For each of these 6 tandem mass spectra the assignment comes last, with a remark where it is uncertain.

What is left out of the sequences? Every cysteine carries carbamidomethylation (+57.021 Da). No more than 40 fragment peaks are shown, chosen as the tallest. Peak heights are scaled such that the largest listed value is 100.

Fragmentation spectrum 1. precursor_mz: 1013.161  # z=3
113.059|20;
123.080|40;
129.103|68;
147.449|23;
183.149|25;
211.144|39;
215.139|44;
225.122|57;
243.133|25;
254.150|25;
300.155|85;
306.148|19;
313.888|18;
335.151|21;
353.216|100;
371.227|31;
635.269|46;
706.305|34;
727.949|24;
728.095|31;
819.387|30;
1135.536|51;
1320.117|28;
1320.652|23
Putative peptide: no confident match

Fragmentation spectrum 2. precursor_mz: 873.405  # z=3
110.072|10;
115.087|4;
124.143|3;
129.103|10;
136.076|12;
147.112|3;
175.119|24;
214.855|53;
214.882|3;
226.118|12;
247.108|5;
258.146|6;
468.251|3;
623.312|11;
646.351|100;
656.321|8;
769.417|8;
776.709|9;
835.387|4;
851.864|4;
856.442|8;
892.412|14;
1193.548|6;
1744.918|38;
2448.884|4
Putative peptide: unidentified

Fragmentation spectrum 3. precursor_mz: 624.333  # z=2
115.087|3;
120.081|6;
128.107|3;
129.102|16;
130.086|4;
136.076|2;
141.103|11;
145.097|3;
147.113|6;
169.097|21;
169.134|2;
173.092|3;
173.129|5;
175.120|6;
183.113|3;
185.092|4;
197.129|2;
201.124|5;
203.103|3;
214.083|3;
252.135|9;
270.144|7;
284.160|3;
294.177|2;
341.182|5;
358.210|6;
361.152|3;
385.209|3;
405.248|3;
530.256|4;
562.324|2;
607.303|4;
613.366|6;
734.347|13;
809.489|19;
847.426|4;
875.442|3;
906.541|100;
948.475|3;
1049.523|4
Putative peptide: MRLGLFDGNPK [65%]
Assigned peaks:
147.11  y1
358.21  y3
530.26  y5
847.43  y8
129.10  y1-H2O
130.09  y1-NH3
341.18  y3-NH3
120.08  imm(F)

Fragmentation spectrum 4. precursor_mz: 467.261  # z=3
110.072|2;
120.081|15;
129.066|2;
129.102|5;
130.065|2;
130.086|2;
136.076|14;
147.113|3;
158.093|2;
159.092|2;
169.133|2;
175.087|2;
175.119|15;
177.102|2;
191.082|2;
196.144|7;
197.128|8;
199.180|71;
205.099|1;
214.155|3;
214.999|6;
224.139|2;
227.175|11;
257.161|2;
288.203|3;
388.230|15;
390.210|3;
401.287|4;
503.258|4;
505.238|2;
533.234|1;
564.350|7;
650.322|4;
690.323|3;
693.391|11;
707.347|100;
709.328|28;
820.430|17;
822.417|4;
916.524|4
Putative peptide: unassigned

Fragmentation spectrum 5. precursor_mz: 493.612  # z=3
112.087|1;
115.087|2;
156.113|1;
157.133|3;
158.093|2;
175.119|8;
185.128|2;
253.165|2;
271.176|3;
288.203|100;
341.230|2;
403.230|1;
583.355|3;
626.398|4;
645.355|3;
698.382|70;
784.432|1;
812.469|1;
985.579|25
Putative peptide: no peptide assigned

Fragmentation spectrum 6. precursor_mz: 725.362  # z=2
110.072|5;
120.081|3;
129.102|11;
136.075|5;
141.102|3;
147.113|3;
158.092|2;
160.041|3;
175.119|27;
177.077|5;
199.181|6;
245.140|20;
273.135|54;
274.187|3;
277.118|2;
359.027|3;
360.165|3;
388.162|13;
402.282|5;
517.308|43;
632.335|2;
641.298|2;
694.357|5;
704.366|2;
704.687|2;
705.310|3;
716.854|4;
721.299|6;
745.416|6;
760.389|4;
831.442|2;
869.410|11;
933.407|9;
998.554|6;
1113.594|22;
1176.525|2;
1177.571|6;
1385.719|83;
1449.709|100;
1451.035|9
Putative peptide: unidentified

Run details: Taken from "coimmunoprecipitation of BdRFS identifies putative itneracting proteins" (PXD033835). Sample: Brachypodium distachyon. The study looks for proteins that interact with the Brachypodium distachyon Regulator of Stress and Flowering protein (BdRFS) in healthy leaf tissue. An N-terminally His-SUMO-tagged BdRFS, truncated by its first 45 residues to make it soluble, was used as bait for co-immunoprecipitation, and the eluted proteins were identified by LC-MS/MS. Digestion: trypsin. Which instrument? Q Exactive HF. Fragment m/z values are singly charged equivalents where a charge could be assigned, and as recorded otherwise.